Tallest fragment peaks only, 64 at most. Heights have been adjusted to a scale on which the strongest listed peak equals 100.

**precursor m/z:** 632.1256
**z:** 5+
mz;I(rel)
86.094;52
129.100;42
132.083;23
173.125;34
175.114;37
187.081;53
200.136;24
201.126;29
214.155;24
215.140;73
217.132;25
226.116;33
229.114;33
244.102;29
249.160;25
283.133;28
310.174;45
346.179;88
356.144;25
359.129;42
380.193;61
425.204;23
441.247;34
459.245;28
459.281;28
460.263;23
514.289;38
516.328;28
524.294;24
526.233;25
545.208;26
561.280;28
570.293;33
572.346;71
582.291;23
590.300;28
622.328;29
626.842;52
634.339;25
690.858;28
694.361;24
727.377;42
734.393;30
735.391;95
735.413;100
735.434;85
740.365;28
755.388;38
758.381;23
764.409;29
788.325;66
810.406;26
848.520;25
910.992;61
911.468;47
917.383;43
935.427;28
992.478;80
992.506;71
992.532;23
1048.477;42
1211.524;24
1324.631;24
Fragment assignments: 86.094 (immonium L/I), 244.102 (b2), 359.129 (b3), 441.247 (y8^2+), 514.289 (y4), 561.280 (y10-18^2+), 570.293 (y10^2+), 626.842 (y11^2+), 690.858 (y12^2+), 755.388 (y13^2+), 910.992 (y16^2+), 992.532 (y9-18)
First choice: GWDLVDAVTPGPQPTLEQLEEGGPRPLER
Assignment confidence: fairly confident, 90%
Runners-up: -
Molecular formula: C139H218N38O46
Theoretical neutral mass: 3155.5887 Da
Bonds covered: 9 of 28
Protein match: Inverted formin-2 (INF2, Q27J81)
Taxon: Homo sapiens
Precursor neutral mass: 3155.592 Da

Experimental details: This sample is of Homo sapiens origin. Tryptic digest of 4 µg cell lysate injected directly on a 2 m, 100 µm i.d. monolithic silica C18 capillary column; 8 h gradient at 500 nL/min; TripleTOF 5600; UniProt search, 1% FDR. Digested with trypsin. Instrument: TripleTOF 5600.